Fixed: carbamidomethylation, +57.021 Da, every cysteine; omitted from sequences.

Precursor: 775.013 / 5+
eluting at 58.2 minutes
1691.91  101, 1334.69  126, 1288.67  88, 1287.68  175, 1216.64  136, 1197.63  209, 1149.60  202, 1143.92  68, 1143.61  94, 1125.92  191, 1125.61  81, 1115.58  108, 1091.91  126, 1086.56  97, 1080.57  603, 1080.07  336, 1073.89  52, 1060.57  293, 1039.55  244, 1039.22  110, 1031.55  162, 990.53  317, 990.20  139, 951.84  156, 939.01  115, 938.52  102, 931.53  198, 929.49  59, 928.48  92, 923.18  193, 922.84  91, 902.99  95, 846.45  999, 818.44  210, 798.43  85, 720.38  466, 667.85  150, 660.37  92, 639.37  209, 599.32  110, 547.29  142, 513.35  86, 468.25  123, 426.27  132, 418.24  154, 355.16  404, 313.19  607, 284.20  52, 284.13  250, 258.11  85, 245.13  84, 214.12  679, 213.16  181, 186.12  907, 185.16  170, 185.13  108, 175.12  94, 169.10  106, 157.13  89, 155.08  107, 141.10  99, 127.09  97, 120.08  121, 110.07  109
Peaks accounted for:
846.45 y(15)^2+
186.12 a(2)
214.12 b(2)
313.19 b(3)
1080.57 y(20)^2+ isotope
720.38 y(20)^3+
355.16 int. PGEA
1080.07 y(20)^2+
990.53 y(28)^3+ isotope
1060.57 y(10)
284.13 int. PGE
1039.55 y(29)^3+ isotope
818.44 y(8)
1197.63 y(11)
931.53 y(9)
923.18 y(26)^3+ isotope
213.16 int. VL
185.16 int. VL-28
1031.55 y(19)^2+
951.84 y(27)^3+
418.24 y(4)
667.85 y(12)^2+
547.29 y(5)
990.20 y(28)^3+
426.27 b(4)
1334.69 y(12)
1091.91 y(31)^3+
468.25 int. PGEAL
120.08 imm(F)
1039.22 y(29)^3+
599.32 y(11)^2+
110.07 imm(H)
185.13 int. LA
155.08 int. PG
169.10 int. PA
938.52 y(17)^2+
1691.91 y(15)
141.10 int. PA-28
127.09 int. PG-28
902.99 y(16)^2+
175.12 y(1)
660.37 y(6)
922.84 y(26)^3+
157.13 int. LA-28
258.11 int. GEA
245.13 int. PF
929.49 y(17)-18^2+
284.20 int. VLA
Possible identities:
1. NVVLATGTFDSPARLGIPGEALPFIHHELSALEAATR (99%)
Modifications: none; Monoisotopic mass: 3870.0428 Da; Bonds covered: 22 of 36; From protein: Oxidative stress-induced growth inhibitor 1 (OSGIN1, Q9UJX0); Measured neutral mass: 3870.029 Da

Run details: Sample origin: Homo sapiens. The digest was prepared with trypsin. The fragmentation method was HCD.